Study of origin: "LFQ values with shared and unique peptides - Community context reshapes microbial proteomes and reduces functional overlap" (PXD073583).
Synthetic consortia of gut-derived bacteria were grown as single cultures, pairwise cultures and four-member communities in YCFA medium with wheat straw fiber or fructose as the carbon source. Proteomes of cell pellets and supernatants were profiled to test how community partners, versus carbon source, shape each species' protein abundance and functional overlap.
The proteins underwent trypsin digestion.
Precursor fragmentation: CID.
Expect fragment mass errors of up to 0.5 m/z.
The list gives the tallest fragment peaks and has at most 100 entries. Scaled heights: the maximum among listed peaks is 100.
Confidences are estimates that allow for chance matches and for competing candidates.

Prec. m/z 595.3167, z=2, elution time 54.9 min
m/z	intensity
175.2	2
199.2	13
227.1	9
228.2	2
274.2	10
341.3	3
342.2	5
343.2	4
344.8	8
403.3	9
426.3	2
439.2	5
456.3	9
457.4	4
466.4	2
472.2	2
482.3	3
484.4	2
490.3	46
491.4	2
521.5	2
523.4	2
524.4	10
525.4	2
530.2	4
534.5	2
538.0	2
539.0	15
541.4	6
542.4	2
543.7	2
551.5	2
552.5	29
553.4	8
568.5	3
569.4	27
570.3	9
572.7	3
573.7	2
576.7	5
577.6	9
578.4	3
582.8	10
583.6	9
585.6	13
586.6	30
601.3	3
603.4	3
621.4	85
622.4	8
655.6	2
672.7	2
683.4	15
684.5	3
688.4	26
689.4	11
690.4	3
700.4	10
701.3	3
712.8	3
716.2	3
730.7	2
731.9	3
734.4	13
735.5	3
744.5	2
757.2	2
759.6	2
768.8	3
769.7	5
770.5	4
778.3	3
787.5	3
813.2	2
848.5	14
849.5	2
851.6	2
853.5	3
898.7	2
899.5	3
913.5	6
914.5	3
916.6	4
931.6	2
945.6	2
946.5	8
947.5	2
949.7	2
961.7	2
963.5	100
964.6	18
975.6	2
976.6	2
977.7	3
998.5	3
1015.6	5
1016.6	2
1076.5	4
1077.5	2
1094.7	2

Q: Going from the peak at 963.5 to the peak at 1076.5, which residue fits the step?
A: They sit 113.0 apart, and that matches leucine or isoleucine (L/I) (residue mass 113.1).

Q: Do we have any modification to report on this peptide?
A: No modifications to list.

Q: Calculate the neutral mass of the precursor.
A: In daltons, 1188.619, from (m/z − 1.00728) × 2.

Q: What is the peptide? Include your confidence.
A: LIDNLMSEVR, firm, 99%

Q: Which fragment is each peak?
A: y8 at 963.5, y5 at 621.4, y4 at 490.3, p-H2O++ at 586.6, b5 at 569.4, y8 M+1 at 964.6, b6-NH3 at 683.4, y9++ at 539.0, y7 at 848.5, y6 at 734.4, a2 at 199.2, b6 at 700.4, y2 at 274.2, b5 M+1 at 570.3, b2 at 227.1, y3 at 403.3, b4 at 456.3, y5 M+1 at 622.4, y8-NH3 at 946.5, a5 at 541.4, b9 at 1015.6, b4-NH3 at 439.2, b3 at 342.2, y9 at 1076.5, b8 at 916.6, b8-NH3 at 899.5, b7 at 787.5, b9-NH3 at 998.5, y5-H2O at 603.4, b6-NH3 M+1 at 684.5, y6 M+1 at 735.5, b6 M+1 at 701.3, y9 M+1 at 1077.5, y7 M+1 at 849.5, b5-H2O at 551.5, y4 M+1 at 491.4, y8-NH3 M+1 at 947.5, y1 at 175.2, b9 M+1 at 1016.6

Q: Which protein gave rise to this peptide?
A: Spore germination protein YaaH (SAMN02745229_01391, A0A1M5XXX9, Butyrivibrio fibrisolvens), residues 349 to 358.

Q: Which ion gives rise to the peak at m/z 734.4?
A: The ion y6 accounts for m/z 734.4: the last 6 residues (LMSEVR), charge 1+.

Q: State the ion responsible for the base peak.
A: Identity of m/z 963.5: y8 - the last 8 residues (DNLMSEVR), charge 1+.

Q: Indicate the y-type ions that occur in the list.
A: y1, y2, y3, y4, y5, y6, y7, y8 and y9.